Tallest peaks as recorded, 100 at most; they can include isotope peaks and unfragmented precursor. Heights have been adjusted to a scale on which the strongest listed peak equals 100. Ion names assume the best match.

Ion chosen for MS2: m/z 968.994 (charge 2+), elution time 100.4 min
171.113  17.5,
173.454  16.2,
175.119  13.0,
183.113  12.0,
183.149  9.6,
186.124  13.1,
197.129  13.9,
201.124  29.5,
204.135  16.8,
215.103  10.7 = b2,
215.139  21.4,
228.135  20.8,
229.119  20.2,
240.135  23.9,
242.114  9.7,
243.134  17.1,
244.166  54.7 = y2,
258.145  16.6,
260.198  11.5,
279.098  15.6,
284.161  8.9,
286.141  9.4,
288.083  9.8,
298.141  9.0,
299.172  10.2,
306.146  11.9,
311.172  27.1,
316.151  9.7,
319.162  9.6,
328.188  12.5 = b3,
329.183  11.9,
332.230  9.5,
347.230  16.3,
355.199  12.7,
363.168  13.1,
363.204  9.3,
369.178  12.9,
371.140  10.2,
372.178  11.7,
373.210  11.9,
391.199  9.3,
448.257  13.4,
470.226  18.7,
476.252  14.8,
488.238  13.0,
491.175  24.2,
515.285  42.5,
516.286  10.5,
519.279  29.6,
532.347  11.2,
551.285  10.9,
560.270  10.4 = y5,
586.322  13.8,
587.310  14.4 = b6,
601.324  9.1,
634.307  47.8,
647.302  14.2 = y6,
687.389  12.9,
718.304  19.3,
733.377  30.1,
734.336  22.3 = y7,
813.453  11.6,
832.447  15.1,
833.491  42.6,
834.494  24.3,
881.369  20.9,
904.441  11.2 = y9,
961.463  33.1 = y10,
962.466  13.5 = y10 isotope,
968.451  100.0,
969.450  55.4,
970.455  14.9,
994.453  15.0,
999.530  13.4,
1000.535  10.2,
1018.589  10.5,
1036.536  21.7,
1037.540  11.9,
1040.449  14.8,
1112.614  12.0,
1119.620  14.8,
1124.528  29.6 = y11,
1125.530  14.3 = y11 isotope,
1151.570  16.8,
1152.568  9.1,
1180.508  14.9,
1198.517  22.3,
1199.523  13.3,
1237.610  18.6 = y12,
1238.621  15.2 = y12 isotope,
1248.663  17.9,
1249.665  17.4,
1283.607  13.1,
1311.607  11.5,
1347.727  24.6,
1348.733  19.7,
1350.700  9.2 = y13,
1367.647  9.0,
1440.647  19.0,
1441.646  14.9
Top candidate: VDLSTAILYGGISSSNDPK (0.99)
Monoisotopic mass: 1935.9789 Da | Intensity explained: 16% | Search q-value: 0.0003 | Taxon: Fusobacterium nucleatum | Neutral mass: 1935.973 Da
Likely co-fragmented peptide: GISAFIVEANTPGFSIGKK/2 at m/z 968.53, with b2 171.113; b3 258.145; b4 329.183; y3 332.230; b5 476.252; y5 532.347; y8 833.491; y11 1119.620; y12 1248.663; y13 1347.727

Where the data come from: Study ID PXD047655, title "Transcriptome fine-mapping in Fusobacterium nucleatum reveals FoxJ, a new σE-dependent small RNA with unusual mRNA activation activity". Biological source: Fusobacterium nucleatum subsp. nucleatum ATCC 23726. The sample: strain: ATCC 23726; material: cells; genome: NZ_CP028109.1. Proteolysis was carried out with trypsin. Acquisition details: instrument Orbitrap Fusion, fragmentation HCD.